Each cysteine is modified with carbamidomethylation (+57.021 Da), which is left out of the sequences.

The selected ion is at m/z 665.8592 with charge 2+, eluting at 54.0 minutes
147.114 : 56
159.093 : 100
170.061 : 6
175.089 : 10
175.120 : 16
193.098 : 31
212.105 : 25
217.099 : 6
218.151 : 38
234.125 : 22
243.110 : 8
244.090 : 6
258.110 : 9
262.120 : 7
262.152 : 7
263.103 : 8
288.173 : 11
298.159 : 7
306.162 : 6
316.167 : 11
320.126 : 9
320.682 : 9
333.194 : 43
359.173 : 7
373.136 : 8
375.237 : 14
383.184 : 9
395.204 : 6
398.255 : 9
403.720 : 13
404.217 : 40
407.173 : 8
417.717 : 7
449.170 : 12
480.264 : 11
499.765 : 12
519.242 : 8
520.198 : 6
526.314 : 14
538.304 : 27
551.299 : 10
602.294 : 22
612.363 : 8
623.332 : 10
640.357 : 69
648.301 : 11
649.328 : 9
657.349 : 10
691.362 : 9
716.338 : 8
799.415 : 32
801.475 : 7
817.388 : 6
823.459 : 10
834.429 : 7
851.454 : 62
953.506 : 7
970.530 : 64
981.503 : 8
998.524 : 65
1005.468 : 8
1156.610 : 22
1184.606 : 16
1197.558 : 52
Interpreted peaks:
  147.114 y(1)
  333.194 y(2)
  480.264 y(3)
  691.362 y(5)
  398.255 b(3)
  526.314 b(4)
  640.357 b(5)
  320.682 b(5)++
  851.454 b(7)
  998.524 b(8)
  499.765 b(8)++
  1184.606 b(9)
  316.167 y(2)-NH3
  623.332 b(5)-NH3
  834.429 b(7)-NH3
  417.717 b(7)-NH3++
  981.503 b(8)-NH3
  612.363 a(5)
  823.459 a(7)
  970.530 a(8)
  1156.610 a(9)
  657.349 precursor-NH3++
  212.105 internal-NP
  234.125 internal-NF-CO
  243.110 internal-QN
  262.120 internal-NF
  359.173 internal-PNF
  159.093 imm. W
Proposed peptides:
* RLQQNPNFWK (prob. 0.99)
Modified residues: none | Theoretical neutral mass: 1329.6942 Da | Precursor mass error: +7.2 ppm | Source protein: Hikeshi-like domain-containing protein (101741726, A0A8R1WL62) | Location: 191-200 | Precursor neutral mass: 1329.704 Da | Order not shown by the fragments: R1-Q3, P6-N7

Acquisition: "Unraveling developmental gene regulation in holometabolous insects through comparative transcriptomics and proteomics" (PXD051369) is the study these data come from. Source organism: Bombyx mori. Conditions of this sample: material: whole animal; time: egg, freshly laid (white); stage: egg. Proteins were cut into peptides with trypsin. Instrument and fragmentation method: Orbitrap Exploris 480, HCD.